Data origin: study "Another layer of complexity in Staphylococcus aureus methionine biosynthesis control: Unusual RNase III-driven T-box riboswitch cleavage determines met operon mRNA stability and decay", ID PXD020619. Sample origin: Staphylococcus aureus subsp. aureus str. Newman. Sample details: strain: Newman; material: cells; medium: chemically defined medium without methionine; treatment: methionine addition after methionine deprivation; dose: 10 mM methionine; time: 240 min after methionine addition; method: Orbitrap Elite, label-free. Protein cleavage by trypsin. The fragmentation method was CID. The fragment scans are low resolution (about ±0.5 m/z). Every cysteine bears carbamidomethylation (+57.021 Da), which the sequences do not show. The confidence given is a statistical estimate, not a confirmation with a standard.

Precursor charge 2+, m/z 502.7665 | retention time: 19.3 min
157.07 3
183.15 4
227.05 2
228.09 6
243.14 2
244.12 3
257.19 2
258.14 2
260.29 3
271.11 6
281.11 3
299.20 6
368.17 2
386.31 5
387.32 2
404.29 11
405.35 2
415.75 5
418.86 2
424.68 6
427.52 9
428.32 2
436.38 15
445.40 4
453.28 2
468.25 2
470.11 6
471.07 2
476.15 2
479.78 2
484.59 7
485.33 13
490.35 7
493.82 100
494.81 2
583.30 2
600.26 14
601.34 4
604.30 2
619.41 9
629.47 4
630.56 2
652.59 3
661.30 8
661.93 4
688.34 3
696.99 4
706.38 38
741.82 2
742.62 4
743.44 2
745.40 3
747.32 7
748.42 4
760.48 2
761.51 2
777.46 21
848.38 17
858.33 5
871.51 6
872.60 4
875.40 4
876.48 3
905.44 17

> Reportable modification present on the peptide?
The answer is no.

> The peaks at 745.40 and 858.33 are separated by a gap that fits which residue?
The separation is 112.93, consistent with leucine or isoleucine (L/I) at residue mass 113.08.

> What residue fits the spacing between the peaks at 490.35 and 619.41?
Spacing 129.06 -> glutamate (E), residue mass 129.04.

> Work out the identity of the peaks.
[(260.29, "y2+ +LK"), (490.35, "y4+ +TE"), (619.41, "y5+ +E"), (706.38, "y6+ +S"), (777.46, "y7+ +A"), (848.38, "y8+ +A"), (905.44, "y9+ +G"), (157.07, "b2+ +VG"), (228.09, "b3+ +A"), (299.20, "b4+ +A"), (386.31, "b5+ +S"), (745.40, "b8+ +ETE"), (858.33, "b9+ +L"), (243.14, "y2-NH3+"), (688.34, "y6-H2O+"), (281.11, "b4-H2O+"), (368.17, "b5-H2O+"), (271.11, "a4+"), (493.82, "parent-H2O++")]

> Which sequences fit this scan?
VGAASETELK (prob. 99%)

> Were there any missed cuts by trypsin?
The peptide contains none.

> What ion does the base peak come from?
m/z 493.82 represents parent-H2O++, namely the whole peptide after loss of water.

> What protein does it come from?
Chaperonin GroEL (groEL, A6QIM7), residues 379 to 388.

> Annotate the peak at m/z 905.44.
At m/z 905.44 the ion is y9+, which denotes the last 9 residues (GAASETELK), charge 1+.